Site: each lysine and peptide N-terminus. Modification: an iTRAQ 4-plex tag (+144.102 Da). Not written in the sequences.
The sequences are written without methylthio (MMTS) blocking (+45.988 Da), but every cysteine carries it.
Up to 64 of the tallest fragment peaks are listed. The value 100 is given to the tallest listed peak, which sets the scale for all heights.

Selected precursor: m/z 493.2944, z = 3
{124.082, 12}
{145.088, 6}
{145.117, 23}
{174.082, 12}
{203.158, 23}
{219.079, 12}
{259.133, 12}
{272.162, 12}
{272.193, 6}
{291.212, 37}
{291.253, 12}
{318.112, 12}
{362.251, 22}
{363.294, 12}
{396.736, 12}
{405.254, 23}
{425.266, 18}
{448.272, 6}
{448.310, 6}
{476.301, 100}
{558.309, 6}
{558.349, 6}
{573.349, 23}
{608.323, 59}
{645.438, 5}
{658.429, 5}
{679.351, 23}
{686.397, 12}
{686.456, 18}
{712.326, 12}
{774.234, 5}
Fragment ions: 291.212 is y1 +K | 362.251 is y2 +A | 608.323 is y4 +DM | 679.351 is y5 +A | 405.254 is b2 +FI | 476.301 is b3 +A | 573.349 is b4 +P | 448.310 is a3 | 318.112 is internal ADM
Leading candidate: FIAPILADMAK
ID confidence: 99%
PTMs: only the fixed ones; Intensity explained: 56%; Protein: Thioredoxin (COLO4_26228, A0A1R3HY86); Location: 44-54; Species: Corchorus olitorius; Neutral mass: 1476.861 Da; Residues the ladder does not order: F1-I2, D8-M9

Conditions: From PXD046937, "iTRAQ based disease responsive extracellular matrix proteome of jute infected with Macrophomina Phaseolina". Material from Corchorus olitorius was analysed. ECM proteins extracted with CaCl2 buffer from seedlings, acetone washed, trypsin digested, iTRAQ 4-plex labelled, pooled, SCX fractionated into 8 fractions, nanoLC-MS/MS on TripleTOF 6600 in IDA mode. Experimental condition: run type: fraction series; material: seedling extracellular matrix; extract: CaCl2-extracted cell wall proteins; itraq mix: uninfected control (114), Macrophomina phaseolina infected 24 h (115), 48 h (116), 96 h (117); fraction: SCX fraction 3. The proteins were cleaved with trypsin. Mass spectrometer: TripleTOF 6600.